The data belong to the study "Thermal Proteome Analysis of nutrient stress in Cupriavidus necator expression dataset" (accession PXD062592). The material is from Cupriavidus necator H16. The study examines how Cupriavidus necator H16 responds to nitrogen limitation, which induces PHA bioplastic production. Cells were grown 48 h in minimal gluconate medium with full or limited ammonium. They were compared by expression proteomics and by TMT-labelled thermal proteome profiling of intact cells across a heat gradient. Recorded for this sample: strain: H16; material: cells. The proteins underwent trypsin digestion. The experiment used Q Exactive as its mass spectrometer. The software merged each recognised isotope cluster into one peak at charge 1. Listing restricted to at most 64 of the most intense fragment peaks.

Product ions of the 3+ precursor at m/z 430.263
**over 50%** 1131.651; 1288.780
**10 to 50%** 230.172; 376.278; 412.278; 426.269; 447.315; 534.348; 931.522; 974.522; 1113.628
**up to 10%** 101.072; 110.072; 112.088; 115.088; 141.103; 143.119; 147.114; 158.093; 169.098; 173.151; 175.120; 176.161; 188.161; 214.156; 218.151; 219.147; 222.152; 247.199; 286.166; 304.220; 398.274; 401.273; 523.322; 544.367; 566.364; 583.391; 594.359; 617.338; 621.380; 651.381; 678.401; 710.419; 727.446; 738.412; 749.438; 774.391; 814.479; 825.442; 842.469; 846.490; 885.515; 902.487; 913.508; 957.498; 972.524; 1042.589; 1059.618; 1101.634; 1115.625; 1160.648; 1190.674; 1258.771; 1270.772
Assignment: [TMT6plex]-GRPAGSSAK[TMT6plex]
Estimated confidence: 0.99
Mods: a TMT 6/10/11-plex tag on the N-terminus and a TMT 6/10/11-plex tag on K9
Monoisotopic mass: 1287.7665 Da
Share of listed intensity explained: 50%
Cleavages seen: 7 of 8
Protein: H-NS histone family protein (H16_B2256, Q0JYY6)
Position in protein: 54-62
Protein's organism: Cupriavidus necator
Measured neutral mass: 1287.767 Da
Peaks accounted for:
ion	m/z
imm R-NH3	112.088
b_2(2+)	222.152
whole tag	230.172
y_1	376.278
b_2-NH3	426.269
y_2	447.315
b_3-NH3	523.322
y_3	534.348
b_4-NH3	594.359
y_4	621.380
b_5-NH3	651.381
y_5	678.401
b_6-NH3	738.412
y_6	749.438
a_7	814.479
b_7-NH3	825.442
b_7	842.469
y_7	846.490
a_8	885.515
b_8	913.508
precursor	1288.780